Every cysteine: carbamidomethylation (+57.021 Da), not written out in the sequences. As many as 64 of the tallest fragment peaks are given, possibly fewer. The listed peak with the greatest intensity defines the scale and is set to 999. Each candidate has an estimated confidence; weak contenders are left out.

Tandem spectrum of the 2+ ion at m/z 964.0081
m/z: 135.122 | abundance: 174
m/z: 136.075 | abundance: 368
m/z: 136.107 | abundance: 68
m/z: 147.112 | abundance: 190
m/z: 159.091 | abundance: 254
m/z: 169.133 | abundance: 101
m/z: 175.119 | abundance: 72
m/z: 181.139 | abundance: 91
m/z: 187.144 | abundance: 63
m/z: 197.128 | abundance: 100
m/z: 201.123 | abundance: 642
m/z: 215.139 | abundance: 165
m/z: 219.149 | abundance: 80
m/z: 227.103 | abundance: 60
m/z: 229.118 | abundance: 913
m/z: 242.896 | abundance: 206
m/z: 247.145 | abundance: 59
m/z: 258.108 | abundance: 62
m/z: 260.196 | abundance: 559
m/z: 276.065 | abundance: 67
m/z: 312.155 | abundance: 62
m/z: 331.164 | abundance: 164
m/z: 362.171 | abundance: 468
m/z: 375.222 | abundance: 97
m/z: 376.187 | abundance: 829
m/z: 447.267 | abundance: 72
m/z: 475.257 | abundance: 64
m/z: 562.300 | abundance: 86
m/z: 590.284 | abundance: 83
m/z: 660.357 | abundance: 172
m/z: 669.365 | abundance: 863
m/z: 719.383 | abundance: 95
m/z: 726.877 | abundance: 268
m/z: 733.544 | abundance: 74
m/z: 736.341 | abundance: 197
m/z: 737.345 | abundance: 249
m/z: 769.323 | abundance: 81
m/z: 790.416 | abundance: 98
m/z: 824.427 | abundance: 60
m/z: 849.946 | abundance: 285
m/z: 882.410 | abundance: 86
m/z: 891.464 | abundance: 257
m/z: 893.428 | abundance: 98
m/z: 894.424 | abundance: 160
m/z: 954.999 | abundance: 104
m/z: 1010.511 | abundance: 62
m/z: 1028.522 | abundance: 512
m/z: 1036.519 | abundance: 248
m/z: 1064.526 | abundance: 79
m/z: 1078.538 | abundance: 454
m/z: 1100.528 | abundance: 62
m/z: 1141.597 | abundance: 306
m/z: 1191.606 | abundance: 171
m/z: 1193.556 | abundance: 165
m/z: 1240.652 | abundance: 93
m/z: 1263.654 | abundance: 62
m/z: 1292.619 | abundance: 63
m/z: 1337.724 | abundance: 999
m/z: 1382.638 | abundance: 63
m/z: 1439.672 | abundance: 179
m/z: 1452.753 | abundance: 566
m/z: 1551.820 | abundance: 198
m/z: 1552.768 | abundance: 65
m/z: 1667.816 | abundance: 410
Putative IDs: {"DIFVDPVLHTACALDIK": "high, 99%"}
Mods: only the fixed ones; Chemical formula: C87H139N21O26S; Monoisotopic mass: 1925.9921 Da; Precursor error: +5.0 ppm; Intensity explained: 70%; Organism: Homo sapiens; Precursor neutral mass: 1926.002 Da
Peak labels:
m/z: 135.122 | abundance: 174 | annotation: unassigned
m/z: 136.075 | abundance: 368 | annotation: unassigned
m/z: 136.107 | abundance: 68 | annotation: unassigned
m/z: 147.112 | abundance: 190 | annotation: y1
m/z: 159.091 | abundance: 254 | annotation: unassigned
m/z: 169.133 | abundance: 101 | annotation: PV-CO internal
m/z: 175.119 | abundance: 72 | annotation: unassigned
m/z: 181.139 | abundance: 91 | annotation: unassigned
m/z: 187.144 | abundance: 63 | annotation: unassigned
m/z: 197.128 | abundance: 100 | annotation: PV internal
m/z: 201.123 | abundance: 642 | annotation: a2
m/z: 215.139 | abundance: 165 | annotation: unassigned
m/z: 219.149 | abundance: 80 | annotation: FV-CO internal
m/z: 227.103 | abundance: 60 | annotation: unassigned
m/z: 229.118 | abundance: 913 | annotation: b2
m/z: 242.896 | abundance: 206 | annotation: unassigned
m/z: 247.145 | abundance: 59 | annotation: FV internal
m/z: 258.108 | abundance: 62 | annotation: unassigned
m/z: 260.196 | abundance: 559 | annotation: y2
m/z: 276.065 | abundance: 67 | annotation: unassigned
m/z: 312.155 | abundance: 62 | annotation: VDP internal
m/z: 331.164 | abundance: 164 | annotation: unassigned
m/z: 362.171 | abundance: 468 | annotation: FVD internal
m/z: 375.222 | abundance: 97 | annotation: y3
m/z: 376.187 | abundance: 829 | annotation: b3
m/z: 447.267 | abundance: 72 | annotation: unassigned
m/z: 475.257 | abundance: 64 | annotation: b4
m/z: 562.300 | abundance: 86 | annotation: y10-H2O^2+
m/z: 590.284 | abundance: 83 | annotation: b5
m/z: 660.357 | abundance: 172 | annotation: y12-H2O^2+
m/z: 669.365 | abundance: 863 | annotation: y12^2+
m/z: 719.383 | abundance: 95 | annotation: y6
m/z: 726.877 | abundance: 268 | annotation: y13^2+
m/z: 733.544 | abundance: 74 | annotation: unassigned
m/z: 736.341 | abundance: 197 | annotation: unassigned
m/z: 737.345 | abundance: 249 | annotation: unassigned
m/z: 769.323 | abundance: 81 | annotation: unassigned
m/z: 790.416 | abundance: 98 | annotation: y7
m/z: 824.427 | abundance: 60 | annotation: unassigned
m/z: 849.946 | abundance: 285 | annotation: y15^2+
m/z: 882.410 | abundance: 86 | annotation: unassigned
m/z: 891.464 | abundance: 257 | annotation: y8
m/z: 893.428 | abundance: 98 | annotation: unassigned
m/z: 894.424 | abundance: 160 | annotation: unassigned
m/z: 954.999 | abundance: 104 | annotation: parent-H2O^2+
m/z: 1010.511 | abundance: 62 | annotation: y9-H2O
m/z: 1028.522 | abundance: 512 | annotation: y9
m/z: 1036.519 | abundance: 248 | annotation: unassigned
m/z: 1064.526 | abundance: 79 | annotation: unassigned
m/z: 1078.538 | abundance: 454 | annotation: unassigned
m/z: 1100.528 | abundance: 62 | annotation: unassigned
m/z: 1141.597 | abundance: 306 | annotation: y10
m/z: 1191.606 | abundance: 171 | annotation: unassigned
m/z: 1193.556 | abundance: 165 | annotation: unassigned
m/z: 1240.652 | abundance: 93 | annotation: y11
m/z: 1263.654 | abundance: 62 | annotation: unassigned
m/z: 1292.619 | abundance: 63 | annotation: unassigned
m/z: 1337.724 | abundance: 999 | annotation: y12
m/z: 1382.638 | abundance: 63 | annotation: unassigned
m/z: 1439.672 | abundance: 179 | annotation: b13
m/z: 1452.753 | abundance: 566 | annotation: y13
m/z: 1551.820 | abundance: 198 | annotation: y14
m/z: 1552.768 | abundance: 65 | annotation: b14
m/z: 1667.816 | abundance: 410 | annotation: b15

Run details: Derived from Homo sapiens. Sample details: strain: HCA2-hTert; material: primary fibroblasts; genotype: ATG7 knockout; treatment: heavy SILAC labeling (13C6 Arg, 13C6 Lys); time: 6 days of labeling; medium: SILAC MEM with 15% dialyzed FBS; setting: confluent quiescent culture. For these spectra the fragmentation method was HCD.